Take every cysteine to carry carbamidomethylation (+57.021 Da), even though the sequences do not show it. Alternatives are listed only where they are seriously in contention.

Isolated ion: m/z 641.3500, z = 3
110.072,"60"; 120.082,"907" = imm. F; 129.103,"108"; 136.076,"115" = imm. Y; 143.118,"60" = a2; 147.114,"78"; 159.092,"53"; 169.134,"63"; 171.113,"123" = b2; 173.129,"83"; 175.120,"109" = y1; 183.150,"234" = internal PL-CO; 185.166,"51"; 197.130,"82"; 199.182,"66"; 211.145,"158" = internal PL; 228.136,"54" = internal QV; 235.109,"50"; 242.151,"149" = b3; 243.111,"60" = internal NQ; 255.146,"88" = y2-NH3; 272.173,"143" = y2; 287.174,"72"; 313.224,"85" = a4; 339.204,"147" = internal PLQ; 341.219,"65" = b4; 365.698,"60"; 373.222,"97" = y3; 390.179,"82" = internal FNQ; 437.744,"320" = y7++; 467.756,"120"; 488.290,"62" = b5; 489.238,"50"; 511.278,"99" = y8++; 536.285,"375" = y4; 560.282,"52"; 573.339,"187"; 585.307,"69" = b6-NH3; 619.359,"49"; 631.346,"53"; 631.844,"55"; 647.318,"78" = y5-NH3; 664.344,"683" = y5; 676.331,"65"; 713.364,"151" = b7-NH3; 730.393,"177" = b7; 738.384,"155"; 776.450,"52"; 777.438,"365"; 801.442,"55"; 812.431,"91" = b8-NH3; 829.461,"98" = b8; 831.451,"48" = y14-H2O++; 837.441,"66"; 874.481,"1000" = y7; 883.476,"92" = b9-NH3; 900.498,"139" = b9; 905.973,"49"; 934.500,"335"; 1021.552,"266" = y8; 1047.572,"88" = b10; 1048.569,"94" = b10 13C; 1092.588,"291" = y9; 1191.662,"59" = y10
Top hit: LGAVFNQVAFPLQYTPR picked at isotope +1
Reliability: probable, 90%
Other possibilities: none
PTMs: none; Formula: C91H137N23O23; Calculated monoisotopic mass: 1920.0258 Da; Explained intensity: 73%

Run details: In terms of species, the sample is from Homo sapiens. Digest: trypsin. The spectra were recorded with HCD fragmentation.